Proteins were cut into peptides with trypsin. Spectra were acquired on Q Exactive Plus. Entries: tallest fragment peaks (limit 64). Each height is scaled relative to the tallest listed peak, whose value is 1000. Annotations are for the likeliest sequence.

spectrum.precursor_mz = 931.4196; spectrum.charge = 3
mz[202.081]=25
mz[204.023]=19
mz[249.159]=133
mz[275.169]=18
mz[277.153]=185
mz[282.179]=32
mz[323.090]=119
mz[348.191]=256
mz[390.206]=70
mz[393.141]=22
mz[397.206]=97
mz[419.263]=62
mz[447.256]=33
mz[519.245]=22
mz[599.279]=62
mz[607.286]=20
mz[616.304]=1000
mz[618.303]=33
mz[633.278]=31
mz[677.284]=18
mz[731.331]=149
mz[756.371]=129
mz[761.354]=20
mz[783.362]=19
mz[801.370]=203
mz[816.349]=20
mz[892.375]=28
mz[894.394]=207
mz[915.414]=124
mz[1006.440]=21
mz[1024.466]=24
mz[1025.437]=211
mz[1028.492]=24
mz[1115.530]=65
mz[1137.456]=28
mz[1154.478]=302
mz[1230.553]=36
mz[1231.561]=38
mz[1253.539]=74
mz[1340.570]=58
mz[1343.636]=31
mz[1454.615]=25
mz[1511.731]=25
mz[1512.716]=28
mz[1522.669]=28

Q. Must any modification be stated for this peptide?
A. None to report.

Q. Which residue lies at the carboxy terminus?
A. R = arginine.

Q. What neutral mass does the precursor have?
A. From (m/z − 1.00728) × 3 we get 2791.237 Da.

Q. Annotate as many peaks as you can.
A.
390.206  y3 +TNR
519.245  y4 +E
616.304  y5 +P
731.331  y6 +D
894.394  y7 +Y
1025.437  y8 +M
1154.478  y9 +E
1253.539  y10 +V
1340.570  y11 +S
1454.615  y12 +N
277.153  b2 +LY
348.191  b3 +A
447.256  b4 +V
1024.466  b10
599.279  y5-17
1137.456  y9-17
1522.669  b15-17
249.159  a2
419.263  a4
202.081  internal SN
393.141  internal GGYD

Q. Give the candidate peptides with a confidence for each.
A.
* LYAVGGYDGQSNLNSVEMYDPETNR	very high, 99%

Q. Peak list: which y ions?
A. y3, y4, y5, y6, y7, y8, y9, y10, y11 and y12.